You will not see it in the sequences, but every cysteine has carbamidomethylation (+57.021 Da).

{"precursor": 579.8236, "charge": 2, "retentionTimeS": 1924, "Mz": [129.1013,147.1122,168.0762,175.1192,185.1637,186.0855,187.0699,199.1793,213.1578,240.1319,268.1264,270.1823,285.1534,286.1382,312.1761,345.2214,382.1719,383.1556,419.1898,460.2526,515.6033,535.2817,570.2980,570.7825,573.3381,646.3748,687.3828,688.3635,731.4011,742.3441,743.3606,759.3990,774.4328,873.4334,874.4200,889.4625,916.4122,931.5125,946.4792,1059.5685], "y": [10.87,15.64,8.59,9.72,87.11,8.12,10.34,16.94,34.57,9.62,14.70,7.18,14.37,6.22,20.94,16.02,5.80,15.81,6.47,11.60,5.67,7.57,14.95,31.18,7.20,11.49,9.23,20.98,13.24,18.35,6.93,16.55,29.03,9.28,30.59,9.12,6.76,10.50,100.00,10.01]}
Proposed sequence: VLGDGASLEAVK, 99%
Calculated mass: 1157.6292 Da; Mass error: +3.0 ppm; Backbone bonds with an ion: 6 of 11; Taxon: Caenorhabditis elegans; Residues whose order the peaks leave open: G5-A6, S7-V11
Labelled peaks: 129.10 y1-H2O+, 147.11 y1+, 185.16 a2+, 213.16 b2+, 270.18 b3+, 286.14 int(LGD), 646.37 y6+, 774.43 y8+, 889.46 y9+, 946.48 y10+, 1059.57 y11+

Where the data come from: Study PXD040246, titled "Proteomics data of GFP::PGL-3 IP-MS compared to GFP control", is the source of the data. The sample analysed here came from Caenorhabditis elegans. Sample conditions: material: embryos; treatment: heat stress (26 °C); extract: GFP-Trap immunoprecipitation. Protease used: trypsin. The spectra come from Orbitrap Exploris 480, and fragmentation was by HCD.